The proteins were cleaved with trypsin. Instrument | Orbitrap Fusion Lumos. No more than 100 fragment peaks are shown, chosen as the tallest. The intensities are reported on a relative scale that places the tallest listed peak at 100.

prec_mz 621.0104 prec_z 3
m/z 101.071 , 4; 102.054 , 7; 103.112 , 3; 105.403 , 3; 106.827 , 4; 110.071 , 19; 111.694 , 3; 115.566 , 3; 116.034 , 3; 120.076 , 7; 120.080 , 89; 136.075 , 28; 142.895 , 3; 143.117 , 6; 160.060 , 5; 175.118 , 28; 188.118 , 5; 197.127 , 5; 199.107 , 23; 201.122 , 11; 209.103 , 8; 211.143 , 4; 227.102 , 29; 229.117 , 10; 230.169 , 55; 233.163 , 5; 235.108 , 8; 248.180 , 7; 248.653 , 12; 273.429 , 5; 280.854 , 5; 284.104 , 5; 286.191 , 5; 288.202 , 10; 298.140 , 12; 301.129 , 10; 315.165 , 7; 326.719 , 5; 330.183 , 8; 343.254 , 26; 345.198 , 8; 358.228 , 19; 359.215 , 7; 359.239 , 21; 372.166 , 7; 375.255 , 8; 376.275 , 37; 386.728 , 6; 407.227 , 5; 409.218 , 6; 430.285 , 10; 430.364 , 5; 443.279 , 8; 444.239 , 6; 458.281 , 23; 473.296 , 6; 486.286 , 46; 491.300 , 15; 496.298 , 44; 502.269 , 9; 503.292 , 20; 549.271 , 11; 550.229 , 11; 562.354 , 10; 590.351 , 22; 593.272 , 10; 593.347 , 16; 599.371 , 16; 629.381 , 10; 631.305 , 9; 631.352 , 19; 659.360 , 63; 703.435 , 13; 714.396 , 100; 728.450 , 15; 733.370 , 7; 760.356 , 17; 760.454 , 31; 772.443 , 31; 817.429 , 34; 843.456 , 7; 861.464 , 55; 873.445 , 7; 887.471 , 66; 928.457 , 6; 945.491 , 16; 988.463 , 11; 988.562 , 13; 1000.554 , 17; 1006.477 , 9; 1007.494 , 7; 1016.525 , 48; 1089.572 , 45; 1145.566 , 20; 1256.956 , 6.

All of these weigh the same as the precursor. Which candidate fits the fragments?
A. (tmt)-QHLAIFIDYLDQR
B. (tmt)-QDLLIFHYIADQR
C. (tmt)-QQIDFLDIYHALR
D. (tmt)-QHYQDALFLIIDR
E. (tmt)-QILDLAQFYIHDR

Option C.

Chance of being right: 99%
Peaks accounted for: {"101.07": "Q immonium", "110.07": "H immonium", "120.08": "F immonium", "136.08": "Y immonium", "175.12": "y1", "201.12": "ID-CO internal", "209.10": "HA internal", "229.12": "ID internal", "230.17": "whole tag", "248.65": "y4++", "288.20": "y2", "301.13": "YH internal", "330.18": "y5++", "358.23": "b1", "359.24": "y3", "372.17": "YHA internal", "386.73": "y6++", "444.24": "y7++", "486.29": "b2", "496.30": "y4", "599.37": "b3", "659.36": "y5", "714.40": "b4", "772.44": "y6", "843.46": "b5-H2O", "861.46": "b5", "887.47": "y7", "1000.55": "y8", "1089.57": "b7"}